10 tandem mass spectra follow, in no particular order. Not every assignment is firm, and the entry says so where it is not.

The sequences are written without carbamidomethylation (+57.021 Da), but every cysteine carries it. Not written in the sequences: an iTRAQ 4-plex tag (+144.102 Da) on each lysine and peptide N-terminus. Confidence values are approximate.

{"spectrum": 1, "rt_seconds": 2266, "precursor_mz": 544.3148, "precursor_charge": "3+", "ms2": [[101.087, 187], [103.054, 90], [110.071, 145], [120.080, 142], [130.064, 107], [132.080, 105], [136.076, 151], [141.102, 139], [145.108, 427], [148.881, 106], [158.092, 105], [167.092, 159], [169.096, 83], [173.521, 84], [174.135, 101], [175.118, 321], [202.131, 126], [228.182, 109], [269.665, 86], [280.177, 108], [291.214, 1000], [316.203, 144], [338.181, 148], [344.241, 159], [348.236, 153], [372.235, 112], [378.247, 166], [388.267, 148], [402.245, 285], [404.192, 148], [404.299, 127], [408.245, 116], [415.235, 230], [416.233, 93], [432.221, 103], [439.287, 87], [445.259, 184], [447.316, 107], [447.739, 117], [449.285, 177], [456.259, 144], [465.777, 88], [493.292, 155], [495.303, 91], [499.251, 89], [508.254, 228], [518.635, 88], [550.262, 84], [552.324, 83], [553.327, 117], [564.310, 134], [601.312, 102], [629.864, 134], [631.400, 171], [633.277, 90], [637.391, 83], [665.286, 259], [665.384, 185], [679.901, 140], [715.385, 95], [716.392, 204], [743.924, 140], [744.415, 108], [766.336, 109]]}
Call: EVTVQGLEPSRK (prob. 90%)
Mass error: -4.2 ppm; Share of listed intensity explained: 23%; Measured neutral mass: 1629.923 Da
Matched peaks:
* 291.21 = y1
* 447.32 = y2
* 631.40 = y4
* 316.20 = y4++
* 465.78 = y7++
* 629.86 = y10++
* 456.26 = b3-H2O
* 145.11 = tag ion

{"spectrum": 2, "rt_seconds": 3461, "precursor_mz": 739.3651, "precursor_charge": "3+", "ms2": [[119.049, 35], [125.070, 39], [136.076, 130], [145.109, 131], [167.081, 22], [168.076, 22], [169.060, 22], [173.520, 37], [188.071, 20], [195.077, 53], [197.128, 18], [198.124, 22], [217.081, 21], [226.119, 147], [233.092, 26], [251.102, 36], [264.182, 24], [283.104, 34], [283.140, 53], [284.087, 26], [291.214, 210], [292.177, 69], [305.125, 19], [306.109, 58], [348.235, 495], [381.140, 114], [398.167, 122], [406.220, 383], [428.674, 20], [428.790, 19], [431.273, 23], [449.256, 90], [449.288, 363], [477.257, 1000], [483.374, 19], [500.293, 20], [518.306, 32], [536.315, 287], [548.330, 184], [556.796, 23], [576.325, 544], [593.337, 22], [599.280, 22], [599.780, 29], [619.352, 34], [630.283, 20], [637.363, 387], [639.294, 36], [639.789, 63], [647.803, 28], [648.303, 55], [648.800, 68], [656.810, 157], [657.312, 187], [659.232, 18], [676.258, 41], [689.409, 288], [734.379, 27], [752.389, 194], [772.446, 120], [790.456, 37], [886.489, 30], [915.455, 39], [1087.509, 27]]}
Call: FNAVLTNPQGDYDTSTGK (prob. 90%)
Mass error: -12.0 ppm; Share of listed intensity explained: 80%; Measured neutral mass: 2215.073 Da
Matched peaks:
* 291.21 = y1
* 348.24 = y2
* 536.32 = y4
* 637.36 = y5
* 752.39 = y6
* 915.46 = y7
* 1087.51 = y9
* 656.81 = y11++
* 292.18 = b1
* 406.22 = b2
* 477.26 = b3
* 576.33 = b4
* 689.41 = b5
* 790.46 = b6
* 431.27 = y3-H2O
* 518.31 = y4-H2O
* 619.35 = y5-H2O
* 734.38 = y6-H2O
* 599.28 = y10-H2O++
* 647.80 = y11-H2O++
* 772.45 = b6-H2O
* 886.49 = b7-H2O
* 264.18 = a1
* 548.33 = a4
* 198.12 = PQ-CO internal
* 217.08 = DT internal
* 226.12 = PQ internal
* 283.14 = PQG internal
* 398.17 = PQGD internal
* 676.26 = PQGDYD internal
* 136.08 = imm Y
* 145.11 = tag ion
* 599.78 = y10-H2O++ isotope
* 657.31 = y11++ isotope

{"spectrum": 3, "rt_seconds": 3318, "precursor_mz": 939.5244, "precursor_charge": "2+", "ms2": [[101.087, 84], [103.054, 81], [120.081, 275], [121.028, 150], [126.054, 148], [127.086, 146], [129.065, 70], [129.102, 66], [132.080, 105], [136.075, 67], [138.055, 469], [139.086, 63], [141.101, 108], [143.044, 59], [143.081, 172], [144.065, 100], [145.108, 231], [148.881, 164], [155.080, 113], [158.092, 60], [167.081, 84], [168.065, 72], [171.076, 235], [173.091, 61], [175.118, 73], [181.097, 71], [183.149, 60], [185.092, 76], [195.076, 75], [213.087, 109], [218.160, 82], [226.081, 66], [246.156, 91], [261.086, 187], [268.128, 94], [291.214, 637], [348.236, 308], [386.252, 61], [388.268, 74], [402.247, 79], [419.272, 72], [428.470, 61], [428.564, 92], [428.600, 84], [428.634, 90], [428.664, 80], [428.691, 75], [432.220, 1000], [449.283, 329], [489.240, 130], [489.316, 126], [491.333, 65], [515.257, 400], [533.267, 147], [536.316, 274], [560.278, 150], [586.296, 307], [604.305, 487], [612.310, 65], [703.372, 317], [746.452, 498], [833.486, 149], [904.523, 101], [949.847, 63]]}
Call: TADTAVTGLASPLSTGK (prob. 99%)
Mass error: -0.4 ppm; Share of listed intensity explained: 54%; Measured neutral mass: 1877.034 Da
Matched peaks:
* 291.21 = y1
* 348.24 = y2
* 449.28 = y3
* 536.32 = y4
* 746.45 = y6
* 833.49 = y7
* 904.52 = y8
* 246.16 = b1
* 432.22 = b3
* 533.27 = b4
* 604.31 = b5
* 703.37 = b6
* 515.26 = b4-H2O
* 586.30 = b5-H2O
* 218.16 = a1
* 155.08 = TA-H2O internal
* 167.08 = SP-H2O internal
* 173.09 = TA internal
* 185.09 = SP internal
* 145.11 = tag ion

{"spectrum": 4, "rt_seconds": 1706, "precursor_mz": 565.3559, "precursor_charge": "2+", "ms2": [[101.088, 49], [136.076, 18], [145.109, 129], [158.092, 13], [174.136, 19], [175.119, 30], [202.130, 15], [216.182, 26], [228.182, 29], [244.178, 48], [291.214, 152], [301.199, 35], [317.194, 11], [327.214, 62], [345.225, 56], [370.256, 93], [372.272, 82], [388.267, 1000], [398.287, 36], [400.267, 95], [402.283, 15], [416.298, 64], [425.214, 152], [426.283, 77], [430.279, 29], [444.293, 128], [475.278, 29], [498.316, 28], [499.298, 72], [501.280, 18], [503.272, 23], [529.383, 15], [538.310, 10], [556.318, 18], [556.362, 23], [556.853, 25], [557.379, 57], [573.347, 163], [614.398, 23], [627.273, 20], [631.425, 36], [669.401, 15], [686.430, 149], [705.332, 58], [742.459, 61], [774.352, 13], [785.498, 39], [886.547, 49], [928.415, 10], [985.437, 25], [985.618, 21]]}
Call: VTVLGQPK (prob. 90%)
Mass error: -12.2 ppm; Share of listed intensity explained: 74%; Measured neutral mass: 1128.697 Da
Matched peaks:
* 291.21 = y1
* 388.27 = y2
* 573.35 = y4
* 686.43 = y5
* 785.50 = y6
* 886.55 = y7
* 244.18 = b1
* 345.23 = b2
* 444.29 = b3
* 557.38 = b4
* 614.40 = b5
* 742.46 = b6
* 370.26 = y2-H2O
* 498.32 = y3-H2O
* 499.30 = y3-NH3
* 556.32 = y4-NH3
* 669.40 = y5-NH3
* 327.21 = b2-H2O
* 426.28 = b3-H2O
* 216.18 = a1
* 416.30 = a3
* 529.38 = a4
* 556.36 = parent-H2O++
* 556.85 = parent-NH3++
* 145.11 = tag ion

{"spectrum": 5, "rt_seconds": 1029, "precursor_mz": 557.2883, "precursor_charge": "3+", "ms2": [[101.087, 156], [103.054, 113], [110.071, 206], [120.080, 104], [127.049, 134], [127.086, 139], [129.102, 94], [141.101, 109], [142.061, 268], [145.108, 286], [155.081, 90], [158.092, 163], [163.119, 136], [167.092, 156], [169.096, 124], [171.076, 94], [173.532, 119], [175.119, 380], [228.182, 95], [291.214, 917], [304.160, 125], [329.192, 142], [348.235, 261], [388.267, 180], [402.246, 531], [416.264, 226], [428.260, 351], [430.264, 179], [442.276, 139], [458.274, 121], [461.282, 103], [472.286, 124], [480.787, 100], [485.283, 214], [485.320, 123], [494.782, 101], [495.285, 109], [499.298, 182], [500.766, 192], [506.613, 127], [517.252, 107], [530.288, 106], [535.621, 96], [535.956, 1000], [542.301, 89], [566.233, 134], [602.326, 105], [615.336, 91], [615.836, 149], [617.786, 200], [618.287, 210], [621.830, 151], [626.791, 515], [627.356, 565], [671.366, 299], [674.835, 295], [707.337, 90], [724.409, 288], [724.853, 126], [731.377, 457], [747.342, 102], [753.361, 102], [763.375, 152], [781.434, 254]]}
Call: LAEKEETGM(+15.99)AMR (prob. 65%); else LAEKEETGMAM(+15.99)R (prob. 25%)
Positional isomers that this scan does not fully resolve.
Measured neutral mass: 1668.843 Da
Matched peaks (best match):
* 175.12 = y1
* 458.27 = b3
* 430.26 = b5++
* 494.78 = b6++
* 158.09 = y1-NH3
* 517.25 = y5-CH4SO
* 747.34 = y7-CH4SO
* 535.96 = parent-CH4SO+++
* 145.11 = tag ion
* 495.29 = b6++ isotope

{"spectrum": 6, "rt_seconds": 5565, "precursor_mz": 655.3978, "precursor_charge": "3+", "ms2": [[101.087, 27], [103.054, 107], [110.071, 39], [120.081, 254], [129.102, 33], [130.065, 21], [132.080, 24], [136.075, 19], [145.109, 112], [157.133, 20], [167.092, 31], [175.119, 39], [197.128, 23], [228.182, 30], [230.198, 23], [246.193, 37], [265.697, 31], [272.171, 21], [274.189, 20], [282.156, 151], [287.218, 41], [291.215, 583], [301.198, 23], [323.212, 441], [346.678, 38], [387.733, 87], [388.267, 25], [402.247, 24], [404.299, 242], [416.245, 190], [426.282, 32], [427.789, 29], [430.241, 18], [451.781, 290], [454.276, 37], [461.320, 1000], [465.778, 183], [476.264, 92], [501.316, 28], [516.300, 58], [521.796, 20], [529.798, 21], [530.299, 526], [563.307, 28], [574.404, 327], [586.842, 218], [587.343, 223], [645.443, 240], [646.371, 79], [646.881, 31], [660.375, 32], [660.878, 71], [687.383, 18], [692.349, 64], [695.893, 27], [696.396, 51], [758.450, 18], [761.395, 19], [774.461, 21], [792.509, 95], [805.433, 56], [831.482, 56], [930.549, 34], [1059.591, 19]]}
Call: LKDEGVELFAIGIK (prob. 99%)
Mass error: -0.2 ppm; Share of listed intensity explained: 73%; Measured neutral mass: 1963.172 Da
Matched peaks:
* 291.22 = y1
* 404.30 = y2
* 461.32 = y3
* 574.40 = y4
* 645.44 = y5
* 792.51 = y6
* 265.70 = b2++
* 323.21 = b3++
* 774.46 = b4
* 387.73 = b4++
* 831.48 = b5
* 416.25 = b5++
* 930.55 = b6
* 465.78 = b6++
* 1059.59 = b7
* 530.30 = b7++
* 586.84 = b8++
* 660.38 = b9++
* 695.89 = b10++
* 274.19 = y1-NH3
* 687.38 = b10-NH3++
* 230.20 = a1
* 120.08 = imm F
* 145.11 = tag ion
* 587.34 = b8++ isotope

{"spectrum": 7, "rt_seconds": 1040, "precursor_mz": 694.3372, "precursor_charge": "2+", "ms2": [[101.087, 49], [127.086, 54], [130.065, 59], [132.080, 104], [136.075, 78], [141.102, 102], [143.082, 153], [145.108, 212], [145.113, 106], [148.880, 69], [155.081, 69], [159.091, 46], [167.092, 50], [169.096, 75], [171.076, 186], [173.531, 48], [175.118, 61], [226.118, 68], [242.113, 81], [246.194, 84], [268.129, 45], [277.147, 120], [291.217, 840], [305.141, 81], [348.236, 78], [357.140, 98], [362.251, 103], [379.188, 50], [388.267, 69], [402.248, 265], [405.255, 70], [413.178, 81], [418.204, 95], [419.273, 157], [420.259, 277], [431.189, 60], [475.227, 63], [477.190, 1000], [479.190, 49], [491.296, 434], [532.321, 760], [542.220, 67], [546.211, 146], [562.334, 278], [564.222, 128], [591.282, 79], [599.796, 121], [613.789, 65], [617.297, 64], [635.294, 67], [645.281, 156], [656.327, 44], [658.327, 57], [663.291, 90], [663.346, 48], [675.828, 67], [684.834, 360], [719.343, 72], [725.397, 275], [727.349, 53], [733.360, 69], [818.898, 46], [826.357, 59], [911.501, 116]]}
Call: CGDSVYAAEK (prob. 99%)
Mass error: -6.8 ppm; Share of listed intensity explained: 50%; Measured neutral mass: 1386.660 Da
Matched peaks:
* 291.22 = y1
* 420.26 = y2
* 491.30 = y3
* 562.33 = y4
* 725.40 = y5
* 911.50 = y7
* 305.14 = b1
* 477.19 = b3
* 564.22 = b4
* 663.29 = b5
* 826.36 = b6
* 402.25 = y2-H2O
* 546.21 = b4-H2O
* 645.28 = b5-H2O
* 277.15 = a1
* 635.29 = a5
* 143.08 = AA internal
* 136.08 = imm Y

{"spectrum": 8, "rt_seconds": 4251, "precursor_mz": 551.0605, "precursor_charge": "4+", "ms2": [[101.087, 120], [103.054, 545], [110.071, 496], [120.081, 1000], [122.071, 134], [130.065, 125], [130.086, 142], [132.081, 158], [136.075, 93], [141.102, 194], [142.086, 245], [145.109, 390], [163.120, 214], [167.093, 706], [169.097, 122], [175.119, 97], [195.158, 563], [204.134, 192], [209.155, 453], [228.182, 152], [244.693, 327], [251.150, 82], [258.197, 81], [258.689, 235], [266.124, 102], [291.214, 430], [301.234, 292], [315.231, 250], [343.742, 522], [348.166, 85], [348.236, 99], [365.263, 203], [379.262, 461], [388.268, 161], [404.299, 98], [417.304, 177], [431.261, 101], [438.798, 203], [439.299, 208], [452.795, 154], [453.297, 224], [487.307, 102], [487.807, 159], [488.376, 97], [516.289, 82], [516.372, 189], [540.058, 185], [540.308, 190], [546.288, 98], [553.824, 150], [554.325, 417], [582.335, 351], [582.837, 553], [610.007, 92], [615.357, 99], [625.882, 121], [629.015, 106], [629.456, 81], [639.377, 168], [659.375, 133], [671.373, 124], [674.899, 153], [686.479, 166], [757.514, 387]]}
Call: KVIGIECSSISDYAVK (prob. 90%)
Mass error: -0.4 ppm; Share of listed intensity explained: 21%; Measured neutral mass: 2200.213 Da
Matched peaks:
* 291.21 = y1
* 417.30 = b1
* 209.16 = b1++
* 516.37 = b2
* 258.69 = b2++
* 629.46 = b3
* 315.23 = b3++
* 686.48 = b4
* 343.74 = b4++
* 488.38 = a2
* 136.08 = imm Y
* 145.11 = tag ion

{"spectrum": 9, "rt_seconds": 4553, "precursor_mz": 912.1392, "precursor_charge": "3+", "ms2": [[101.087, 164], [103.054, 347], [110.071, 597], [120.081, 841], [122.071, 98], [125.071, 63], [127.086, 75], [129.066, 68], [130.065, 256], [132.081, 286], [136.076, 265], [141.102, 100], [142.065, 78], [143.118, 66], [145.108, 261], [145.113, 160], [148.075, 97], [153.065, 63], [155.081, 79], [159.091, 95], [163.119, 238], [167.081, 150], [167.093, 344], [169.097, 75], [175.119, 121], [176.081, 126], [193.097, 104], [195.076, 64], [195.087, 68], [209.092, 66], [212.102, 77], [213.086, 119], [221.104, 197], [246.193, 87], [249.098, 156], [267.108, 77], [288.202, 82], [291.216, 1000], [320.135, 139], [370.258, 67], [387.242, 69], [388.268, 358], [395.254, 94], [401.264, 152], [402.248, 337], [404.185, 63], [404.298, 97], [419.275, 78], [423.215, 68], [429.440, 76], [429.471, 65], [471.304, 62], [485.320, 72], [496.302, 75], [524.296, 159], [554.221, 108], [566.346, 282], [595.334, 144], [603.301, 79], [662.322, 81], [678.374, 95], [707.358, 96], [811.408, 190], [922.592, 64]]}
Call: LHEATDYPWRPALTPFEFQK (prob. 90%)
Mass error: -7.3 ppm; Share of listed intensity explained: 47%; Measured neutral mass: 2733.396 Da
Matched peaks:
* 291.22 = y1
* 419.28 = y2
* 566.35 = y3
* 395.25 = b2
* 524.30 = b3
* 595.33 = b4
* 811.41 = b6
* 707.36 = b10++
* 401.26 = y2-H2O
* 402.25 = y2-NH3
* 678.37 = b5-H2O
* 496.30 = a3
* 141.10 = PA-CO internal
* 169.10 = PA internal
* 249.10 = HE-H2O internal
* 267.11 = HE internal
* 110.07 = imm H
* 120.08 = imm F
* 136.08 = imm Y
* 159.09 = imm W

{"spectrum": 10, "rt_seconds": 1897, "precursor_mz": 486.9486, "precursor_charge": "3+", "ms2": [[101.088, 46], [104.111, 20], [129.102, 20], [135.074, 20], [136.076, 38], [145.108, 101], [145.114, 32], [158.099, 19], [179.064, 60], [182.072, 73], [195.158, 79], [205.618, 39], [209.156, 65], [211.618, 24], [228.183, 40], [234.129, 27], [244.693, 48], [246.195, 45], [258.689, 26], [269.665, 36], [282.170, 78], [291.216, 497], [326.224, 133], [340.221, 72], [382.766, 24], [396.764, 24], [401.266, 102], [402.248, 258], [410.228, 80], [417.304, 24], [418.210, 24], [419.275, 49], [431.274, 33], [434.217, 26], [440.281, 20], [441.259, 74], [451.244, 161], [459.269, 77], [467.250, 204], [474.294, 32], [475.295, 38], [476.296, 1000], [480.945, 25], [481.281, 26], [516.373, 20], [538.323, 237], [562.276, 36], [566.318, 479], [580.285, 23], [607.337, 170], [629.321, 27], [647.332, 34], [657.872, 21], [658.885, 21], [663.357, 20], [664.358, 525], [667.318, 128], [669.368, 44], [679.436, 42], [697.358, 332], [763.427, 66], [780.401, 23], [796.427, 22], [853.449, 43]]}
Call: KVYLSECK (prob. 99%)
Mass error: -2.6 ppm; Share of listed intensity explained: 23%; Measured neutral mass: 1457.824 Da
Matched peaks:
* 291.22 = y1
* 451.24 = y2
* 580.29 = y3
* 667.32 = y4
* 780.40 = y5
* 417.30 = b1
* 209.16 = b1++
* 516.37 = b2
* 258.69 = b2++
* 679.44 = b3
* 340.22 = b3++
* 396.76 = b4++
* 440.28 = b5++
* 434.22 = y2-NH3
* 562.28 = y3-H2O
* 431.27 = b5-H2O++
* 480.95 = parent-H2O+++
* 136.08 = imm Y
* 145.11 = tag ion
* 481.28 = parent-H2O+++ isotope

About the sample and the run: Source organism: Homo sapiens. The study examines the proteomic basis of intracranial aneurysm formation, rupture and subsequent cerebral vasospasm. Pooled brain vessel tissue and serum from three patient subgroups with intracranial aneurysm and a control group without cerebrovascular disorder were compared by iTRAQ labelling, with each run holding all four groups. Proteolysis: trypsin. Peptides were fragmented with HCD and the spectra were recorded on LTQ Orbitrap.